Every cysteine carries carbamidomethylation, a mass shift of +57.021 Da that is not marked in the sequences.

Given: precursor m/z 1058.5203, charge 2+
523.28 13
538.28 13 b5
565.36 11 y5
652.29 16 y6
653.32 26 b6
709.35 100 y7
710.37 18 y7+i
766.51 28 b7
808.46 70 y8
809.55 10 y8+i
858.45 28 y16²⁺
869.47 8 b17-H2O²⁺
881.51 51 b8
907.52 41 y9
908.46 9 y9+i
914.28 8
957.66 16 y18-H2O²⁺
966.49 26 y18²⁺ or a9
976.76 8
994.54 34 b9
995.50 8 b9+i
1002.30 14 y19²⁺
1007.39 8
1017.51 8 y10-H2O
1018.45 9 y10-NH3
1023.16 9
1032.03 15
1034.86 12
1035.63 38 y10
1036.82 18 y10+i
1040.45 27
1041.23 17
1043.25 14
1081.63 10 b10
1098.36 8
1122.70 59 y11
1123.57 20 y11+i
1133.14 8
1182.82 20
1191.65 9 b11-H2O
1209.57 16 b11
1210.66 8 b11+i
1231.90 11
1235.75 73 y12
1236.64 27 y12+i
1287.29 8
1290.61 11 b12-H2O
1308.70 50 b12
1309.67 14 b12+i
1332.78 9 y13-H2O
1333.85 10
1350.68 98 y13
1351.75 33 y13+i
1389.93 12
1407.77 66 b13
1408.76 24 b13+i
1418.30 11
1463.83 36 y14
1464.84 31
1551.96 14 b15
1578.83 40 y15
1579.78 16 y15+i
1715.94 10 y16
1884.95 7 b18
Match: LASEHDIDLSQVVGSGFEGR (confidence 99%)
Monoisotopic mass: 2115.0233 Da; Error: +1.3 ppm; Matched intensity: 83%; Bonds covered: 14 of 19; Protein match: Dihydrolipoamide acetyltransferase component of pyruvate dehydrogenase complex (NWMN_1421, A0A0H3K8P0); Location: 131-150; Organism: Staphylococcus aureus; Observed mass: 2115.026 Da

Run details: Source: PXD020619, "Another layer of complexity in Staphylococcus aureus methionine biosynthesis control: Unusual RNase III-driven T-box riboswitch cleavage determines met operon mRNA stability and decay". Sample source (organism): Staphylococcus aureus subsp. aureus str. Newman. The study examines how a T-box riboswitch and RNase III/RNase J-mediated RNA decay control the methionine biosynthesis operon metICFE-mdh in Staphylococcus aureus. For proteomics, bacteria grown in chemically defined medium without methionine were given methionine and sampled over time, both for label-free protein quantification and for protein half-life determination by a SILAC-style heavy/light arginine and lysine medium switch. Experimental condition: strain: Newman; material: cells; medium: chemically defined medium without methionine; treatment: methionine addition after methionine deprivation; dose: 10 mM methionine; time: 240 min after methionine addition; method: Orbitrap Elite, label-free. The sample was digested using trypsin. Frag. method: CID. Expect fragment mass errors of up to 0.5 m/z.